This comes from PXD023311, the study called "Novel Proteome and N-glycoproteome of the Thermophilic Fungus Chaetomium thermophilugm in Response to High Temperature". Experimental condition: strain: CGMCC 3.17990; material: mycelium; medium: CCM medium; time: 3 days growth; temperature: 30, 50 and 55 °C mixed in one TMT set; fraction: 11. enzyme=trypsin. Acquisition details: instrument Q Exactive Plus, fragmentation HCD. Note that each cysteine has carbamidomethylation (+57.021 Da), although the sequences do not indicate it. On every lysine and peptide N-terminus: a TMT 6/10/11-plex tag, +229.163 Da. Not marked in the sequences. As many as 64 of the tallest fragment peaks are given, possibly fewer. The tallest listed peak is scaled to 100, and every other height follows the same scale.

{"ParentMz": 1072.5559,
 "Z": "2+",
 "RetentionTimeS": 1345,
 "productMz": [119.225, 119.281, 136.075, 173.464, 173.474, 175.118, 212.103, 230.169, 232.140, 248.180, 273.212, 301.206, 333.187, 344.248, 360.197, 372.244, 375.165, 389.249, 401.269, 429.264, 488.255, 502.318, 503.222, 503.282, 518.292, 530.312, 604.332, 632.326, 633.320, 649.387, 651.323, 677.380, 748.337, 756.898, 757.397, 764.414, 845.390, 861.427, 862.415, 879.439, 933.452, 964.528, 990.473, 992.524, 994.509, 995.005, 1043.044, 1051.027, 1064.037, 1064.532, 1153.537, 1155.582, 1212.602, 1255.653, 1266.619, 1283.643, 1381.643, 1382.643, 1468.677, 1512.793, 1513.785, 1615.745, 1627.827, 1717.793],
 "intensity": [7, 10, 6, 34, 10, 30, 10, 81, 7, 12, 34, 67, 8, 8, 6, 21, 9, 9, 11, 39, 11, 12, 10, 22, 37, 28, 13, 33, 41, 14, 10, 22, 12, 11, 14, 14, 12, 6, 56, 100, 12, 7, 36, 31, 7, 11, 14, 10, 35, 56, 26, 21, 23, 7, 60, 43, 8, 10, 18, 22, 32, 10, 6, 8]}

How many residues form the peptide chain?
14 amino acid residues.

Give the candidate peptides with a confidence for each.
  AAMEPYFKDDELTR (confidence 0.99)

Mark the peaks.
intact tag: 230.169
b1: 301.206
parent-NH3 2+ isotope: 1064.532
y5: 633.320
y4: 518.292
parent-NH3 2+: 1064.037
a1: 273.212
b4: 632.326
y10 isotope: 1513.785
y1: 175.118
b3: 503.282
y10: 1512.793
b2: 372.244
y10 2+ isotope: 757.397
a4: 604.332
y6: 748.337
y10 2+: 756.898
y3: 389.249
a2: 344.248
imm Y: 136.075

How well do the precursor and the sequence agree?
Calculated m/z 1072.5585 implies an error of -2.5 ppm.